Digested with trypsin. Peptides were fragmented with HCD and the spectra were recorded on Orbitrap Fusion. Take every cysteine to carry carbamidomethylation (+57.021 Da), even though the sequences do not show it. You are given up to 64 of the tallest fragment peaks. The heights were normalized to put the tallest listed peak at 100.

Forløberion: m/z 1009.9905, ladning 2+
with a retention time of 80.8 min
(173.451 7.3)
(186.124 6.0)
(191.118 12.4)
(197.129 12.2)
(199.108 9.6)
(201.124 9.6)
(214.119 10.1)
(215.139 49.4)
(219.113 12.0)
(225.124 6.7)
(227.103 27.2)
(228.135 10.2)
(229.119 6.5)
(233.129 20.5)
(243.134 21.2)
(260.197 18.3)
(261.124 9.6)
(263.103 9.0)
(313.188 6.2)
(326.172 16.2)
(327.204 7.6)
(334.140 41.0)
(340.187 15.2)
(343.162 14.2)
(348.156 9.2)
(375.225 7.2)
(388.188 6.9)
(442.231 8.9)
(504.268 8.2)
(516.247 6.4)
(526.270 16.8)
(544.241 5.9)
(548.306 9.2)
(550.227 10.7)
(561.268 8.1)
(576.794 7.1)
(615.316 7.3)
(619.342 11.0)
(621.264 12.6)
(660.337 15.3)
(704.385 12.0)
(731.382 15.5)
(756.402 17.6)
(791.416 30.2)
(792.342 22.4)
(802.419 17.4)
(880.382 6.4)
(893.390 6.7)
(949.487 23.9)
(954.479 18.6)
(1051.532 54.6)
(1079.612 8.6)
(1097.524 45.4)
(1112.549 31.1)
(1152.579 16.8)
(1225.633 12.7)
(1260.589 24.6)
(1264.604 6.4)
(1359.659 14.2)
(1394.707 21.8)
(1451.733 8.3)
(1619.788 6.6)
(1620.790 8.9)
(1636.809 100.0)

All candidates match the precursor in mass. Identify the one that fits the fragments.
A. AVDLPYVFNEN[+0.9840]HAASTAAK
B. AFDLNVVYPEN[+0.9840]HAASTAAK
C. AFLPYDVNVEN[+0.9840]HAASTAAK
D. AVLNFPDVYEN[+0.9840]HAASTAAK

Choose B, AFDLNVVYPEN[+0.9840]HAASTAAK. The matched b and y ions number 4 for A, 10 for B, 4 for C and 3 for D.

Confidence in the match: very likely
Matched peaks: y11 at 1097.524 | b3 at 334.140 | y12 at 1260.589 | y8 at 756.402 | b6 at 660.337 | int DLN at 343.162 | y13 at 1359.659 | int PEN[+0.9840]HAA at 621.264 | a2 at 191.118 | b2 at 219.113 | y7 at 619.342 | int PEN[+0.9840]HA at 550.227 | y2-NH3 at 201.124 | y6 at 548.306 | int DLNV at 442.231 | b5 at 561.268 | int LNV at 327.204 | int NVV at 313.188 | b5-NH3 at 544.241